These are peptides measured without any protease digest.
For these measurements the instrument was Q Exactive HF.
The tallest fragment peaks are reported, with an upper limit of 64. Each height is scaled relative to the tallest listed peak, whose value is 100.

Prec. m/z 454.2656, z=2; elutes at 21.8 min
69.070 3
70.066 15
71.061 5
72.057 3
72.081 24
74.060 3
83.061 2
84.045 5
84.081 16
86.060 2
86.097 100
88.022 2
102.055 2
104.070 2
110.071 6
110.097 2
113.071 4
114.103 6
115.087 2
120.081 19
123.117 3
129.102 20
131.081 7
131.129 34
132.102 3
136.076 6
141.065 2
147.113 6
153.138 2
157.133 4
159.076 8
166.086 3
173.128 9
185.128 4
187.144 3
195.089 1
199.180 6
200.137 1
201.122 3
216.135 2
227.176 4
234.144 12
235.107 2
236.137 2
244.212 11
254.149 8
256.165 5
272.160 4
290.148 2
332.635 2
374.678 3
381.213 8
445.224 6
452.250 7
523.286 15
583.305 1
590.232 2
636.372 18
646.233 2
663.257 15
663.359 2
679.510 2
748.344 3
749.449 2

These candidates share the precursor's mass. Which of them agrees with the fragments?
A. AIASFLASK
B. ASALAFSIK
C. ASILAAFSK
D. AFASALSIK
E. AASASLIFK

Option C. Matches (b and y ions) = 4 for A, 3 for B, 9 for C, 2 for D and 1 for E.

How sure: confident
Marked peaks:
  147.113 y1
  234.144 y2
  381.213 y3
  452.250 y4
  523.286 y5
  636.372 y6
  749.449 y7
  159.076 b2
  272.160 b3
  129.102 y1-H2O
  216.135 y2-H2O
  141.065 b2-H2O
  254.149 b3-H2O
  131.081 a2
  157.133 internal-LA-CO
  173.128 internal-SI-CO
  185.128 internal-LA
  199.180 internal-IL-CO
  201.122 internal-SI
  227.176 internal-IL
  235.107 internal-FS
  256.165 internal-LAA
  290.148 internal-AAF
  84.081 imm K-NH3
  86.097 imm L/I
  120.081 imm F